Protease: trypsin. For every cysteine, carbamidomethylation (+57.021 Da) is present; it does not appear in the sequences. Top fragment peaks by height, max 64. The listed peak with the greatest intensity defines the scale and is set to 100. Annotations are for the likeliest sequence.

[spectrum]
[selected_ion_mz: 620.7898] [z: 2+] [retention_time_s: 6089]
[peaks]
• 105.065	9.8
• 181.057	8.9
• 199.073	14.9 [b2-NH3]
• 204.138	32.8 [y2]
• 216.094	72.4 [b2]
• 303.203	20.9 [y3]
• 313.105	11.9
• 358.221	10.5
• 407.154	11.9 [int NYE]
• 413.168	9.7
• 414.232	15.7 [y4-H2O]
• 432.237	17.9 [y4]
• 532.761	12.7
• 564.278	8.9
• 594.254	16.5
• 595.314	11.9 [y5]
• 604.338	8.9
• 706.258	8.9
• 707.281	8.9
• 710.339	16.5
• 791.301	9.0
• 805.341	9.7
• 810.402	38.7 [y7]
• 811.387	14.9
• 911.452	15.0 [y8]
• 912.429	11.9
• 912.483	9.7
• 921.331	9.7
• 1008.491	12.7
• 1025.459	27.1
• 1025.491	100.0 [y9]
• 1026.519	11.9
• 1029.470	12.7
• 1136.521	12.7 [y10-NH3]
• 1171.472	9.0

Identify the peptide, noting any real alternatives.
* SQNTTNYEVGK, 0.99

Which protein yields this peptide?
Flagellar M-ring protein (BB413_03765, A0A2A6XDU5, Helicobacter pylori), residues 339 to 349 (other genes whose proteins hold it: 20).